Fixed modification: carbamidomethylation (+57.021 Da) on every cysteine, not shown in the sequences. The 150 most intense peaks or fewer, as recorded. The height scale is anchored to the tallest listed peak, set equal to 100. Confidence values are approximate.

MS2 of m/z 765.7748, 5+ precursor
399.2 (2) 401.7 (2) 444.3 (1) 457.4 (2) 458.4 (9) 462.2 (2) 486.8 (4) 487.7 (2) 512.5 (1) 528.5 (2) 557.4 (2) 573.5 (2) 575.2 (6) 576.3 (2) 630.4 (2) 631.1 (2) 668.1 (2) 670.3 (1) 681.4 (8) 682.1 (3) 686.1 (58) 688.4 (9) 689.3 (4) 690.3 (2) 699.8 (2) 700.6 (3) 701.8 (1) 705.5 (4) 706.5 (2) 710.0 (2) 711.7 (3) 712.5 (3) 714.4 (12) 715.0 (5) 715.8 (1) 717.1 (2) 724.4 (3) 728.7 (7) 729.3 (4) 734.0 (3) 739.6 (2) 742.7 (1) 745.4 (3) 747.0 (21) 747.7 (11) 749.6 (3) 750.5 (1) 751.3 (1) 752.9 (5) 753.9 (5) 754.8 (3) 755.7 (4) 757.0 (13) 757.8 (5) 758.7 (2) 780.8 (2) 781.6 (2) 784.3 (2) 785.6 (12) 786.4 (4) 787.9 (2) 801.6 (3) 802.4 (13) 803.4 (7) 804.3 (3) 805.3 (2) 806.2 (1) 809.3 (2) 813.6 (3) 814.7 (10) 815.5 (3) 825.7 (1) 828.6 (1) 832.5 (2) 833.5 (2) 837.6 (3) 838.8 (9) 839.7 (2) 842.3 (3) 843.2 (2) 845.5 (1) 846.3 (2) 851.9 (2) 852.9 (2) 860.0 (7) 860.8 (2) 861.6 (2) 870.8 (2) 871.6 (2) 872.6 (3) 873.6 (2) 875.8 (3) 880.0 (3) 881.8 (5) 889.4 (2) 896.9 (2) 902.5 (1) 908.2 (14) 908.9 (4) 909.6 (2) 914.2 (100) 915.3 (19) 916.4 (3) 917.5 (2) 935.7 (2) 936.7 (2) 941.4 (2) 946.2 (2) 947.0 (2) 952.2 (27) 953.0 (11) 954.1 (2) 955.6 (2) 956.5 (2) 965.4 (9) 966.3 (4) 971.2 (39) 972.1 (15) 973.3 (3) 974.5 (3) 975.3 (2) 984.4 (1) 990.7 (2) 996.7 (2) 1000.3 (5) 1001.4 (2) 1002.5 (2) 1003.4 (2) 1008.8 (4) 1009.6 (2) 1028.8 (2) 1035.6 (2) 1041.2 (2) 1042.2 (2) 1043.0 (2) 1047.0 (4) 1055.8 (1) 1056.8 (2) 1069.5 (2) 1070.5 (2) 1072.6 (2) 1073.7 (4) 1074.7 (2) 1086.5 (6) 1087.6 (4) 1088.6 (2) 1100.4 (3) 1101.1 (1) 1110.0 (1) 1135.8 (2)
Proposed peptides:
1. CDGEIINIGNPENEASIEELGEMLLASFEKHPLR (prob. 90%)
PTMs: only the fixed ones; Chemical formula: C164H262N44O57S2; Calculated monoisotopic mass: 3823.8397 Da; Precursor error: -0.5 ppm; Matched intensity: 33%; Bond coverage: 9 of 33; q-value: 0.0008; Observed mass: 3823.838 Da; Residues whose order the peaks leave open: C1-I5, P11-E12, N13-I17, E18-L20, G21-R34
What each peak is: 458.4: b8^2, 575.2: b5, 576.3: b5 iso1, 688.4: b6, 689.3: b6 iso1, 802.4: b7, 803.4: b7 iso1, 814.7: y14^2, 838.8: y22^3, 914.2: b17^2, 952.2: y25^3, 971.2: y26^3, 1086.5: b10, 1087.6: b10 iso1

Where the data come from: The study makes linker histone H1.2 carrying ubiquitin at defined lysines (K17, K64, K206) by click chemistry. It maps the ubiquitin-dependent interactome in HEK 293T lysate by affinity purification-MS and checks the products by intact-mass and peptide MS. The one deposited run is an intact-mass measurement on a micrOTOF II. Recorded for this sample: method: intact protein mass, micrOTOF II ESI-TOF. Peptides were produced with trypsin as the protease. Tandem mass spectra were obtained by CID. Fragment tolerance: 0.5 m/z.